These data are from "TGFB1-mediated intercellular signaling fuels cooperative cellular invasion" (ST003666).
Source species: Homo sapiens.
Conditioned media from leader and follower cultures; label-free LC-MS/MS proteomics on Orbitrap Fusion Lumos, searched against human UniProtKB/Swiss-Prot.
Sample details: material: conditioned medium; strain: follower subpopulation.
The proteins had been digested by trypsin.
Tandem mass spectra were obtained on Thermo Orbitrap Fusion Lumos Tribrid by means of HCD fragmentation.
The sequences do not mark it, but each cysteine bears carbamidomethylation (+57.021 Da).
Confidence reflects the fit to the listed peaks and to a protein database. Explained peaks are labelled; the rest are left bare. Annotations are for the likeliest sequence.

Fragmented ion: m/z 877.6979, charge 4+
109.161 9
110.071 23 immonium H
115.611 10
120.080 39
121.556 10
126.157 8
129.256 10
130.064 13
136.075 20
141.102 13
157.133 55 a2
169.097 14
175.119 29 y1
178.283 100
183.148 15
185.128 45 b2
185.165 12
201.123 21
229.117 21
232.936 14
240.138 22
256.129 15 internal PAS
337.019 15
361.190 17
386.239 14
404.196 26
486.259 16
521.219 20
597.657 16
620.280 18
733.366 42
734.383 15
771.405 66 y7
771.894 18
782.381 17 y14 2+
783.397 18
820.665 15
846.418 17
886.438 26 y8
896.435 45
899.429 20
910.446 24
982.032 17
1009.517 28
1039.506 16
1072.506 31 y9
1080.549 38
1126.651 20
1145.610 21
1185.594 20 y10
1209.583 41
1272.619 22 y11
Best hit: ALVENSVETRPPPWLPASPGHSLWDSNNIPAR
How sure: high
Close rivals: none
Calculated mass: 3506.7695 Da
Cleavages seen: 8 of 31
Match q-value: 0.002
Protein match: Latent-transforming growth factor beta-binding protein 2 (LTBP2, Q14767)
Protein positions: 501-532
Species: Homo sapiens
Order not fixed by the main ion series: A1-L2, V3-S18, P19-H21, S26-A31